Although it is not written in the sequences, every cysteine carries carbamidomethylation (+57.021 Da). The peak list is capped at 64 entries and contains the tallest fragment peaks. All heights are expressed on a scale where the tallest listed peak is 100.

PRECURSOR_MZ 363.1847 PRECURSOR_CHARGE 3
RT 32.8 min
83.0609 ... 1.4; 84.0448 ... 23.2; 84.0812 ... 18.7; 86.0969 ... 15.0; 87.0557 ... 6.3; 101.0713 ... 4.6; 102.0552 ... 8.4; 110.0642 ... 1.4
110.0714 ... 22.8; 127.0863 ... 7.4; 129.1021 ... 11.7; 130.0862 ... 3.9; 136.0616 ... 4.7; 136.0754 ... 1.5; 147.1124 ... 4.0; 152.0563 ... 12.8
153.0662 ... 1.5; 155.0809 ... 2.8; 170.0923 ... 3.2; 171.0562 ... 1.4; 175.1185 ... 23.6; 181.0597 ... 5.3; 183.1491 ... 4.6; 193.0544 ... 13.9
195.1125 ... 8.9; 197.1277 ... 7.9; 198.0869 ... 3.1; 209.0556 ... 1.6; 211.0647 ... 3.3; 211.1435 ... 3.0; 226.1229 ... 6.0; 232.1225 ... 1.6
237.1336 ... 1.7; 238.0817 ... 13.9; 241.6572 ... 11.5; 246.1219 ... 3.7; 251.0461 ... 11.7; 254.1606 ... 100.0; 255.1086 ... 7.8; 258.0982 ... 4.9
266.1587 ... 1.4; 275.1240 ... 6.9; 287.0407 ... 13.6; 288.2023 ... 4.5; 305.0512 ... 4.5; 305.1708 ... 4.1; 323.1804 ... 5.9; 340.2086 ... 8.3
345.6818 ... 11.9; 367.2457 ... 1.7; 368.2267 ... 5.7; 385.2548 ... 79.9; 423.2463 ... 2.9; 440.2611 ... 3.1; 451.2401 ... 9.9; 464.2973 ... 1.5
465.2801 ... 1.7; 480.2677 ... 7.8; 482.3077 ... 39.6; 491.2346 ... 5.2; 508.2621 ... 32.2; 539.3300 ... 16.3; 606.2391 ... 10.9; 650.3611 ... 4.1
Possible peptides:
* RPS(ph)QGPPIR [0.99]
Calculated monoisotopic mass: 1086.5335 Da; Precursor mass error: -1.2 ppm; Matched intensity: 63%; Cleavages seen: 6 of 8; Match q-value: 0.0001; Source protein: Tankyrase 1 binding protein 1 (TNKS1BP1, F7E0V9); Protein positions: 1545-1553; Precursor neutral mass: 1086.532 Da; Residues whose order the peaks leave open: R1-P2, S3-Q4
Matched peaks: 175.1185 [y1 +R] | 288.2023 [y2 +I] | 385.2548 [y3 +P] | 482.3077 [y4 +P] | 241.6572 [y4^2] | 539.3300 [y5 +G] | 254.1606 [b2 +RP] | 606.2391 [b5 +S(ph)QG] | 367.2457 [y3-18] | 368.2267 [y3-17] | 464.2973 [y4-18] | 465.2801 [y4-17] | 650.3611 [y6-17] | 237.1336 [b2-17] | 323.1804 [b3-98] | 451.2401 [b4-98] | 226.1229 [b4-98^2] | 508.2621 [b5-98] | 127.0863 [int(GP-28)] | 155.0809 [int(GP)] | 183.1491 [int(PI-28)] | 195.1125 [int(PP)] | 211.1435 [int(PI)] | 84.0448 [imm(Q-17)] | 86.0969 [imm(L/I)] | 101.0713 [imm(Q)]

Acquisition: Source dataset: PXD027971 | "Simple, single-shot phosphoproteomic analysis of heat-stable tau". Organisms in this study: Macaca mulatta and Rattus norvegicus. Sample details: material: dorsolateral prefrontal cortex; time: 7 years of age; age group: young; extract: heat-stable fraction, TiO2 phosphopeptide enrichment. The protease here was trypsin. Spectrometer: Q Exactive.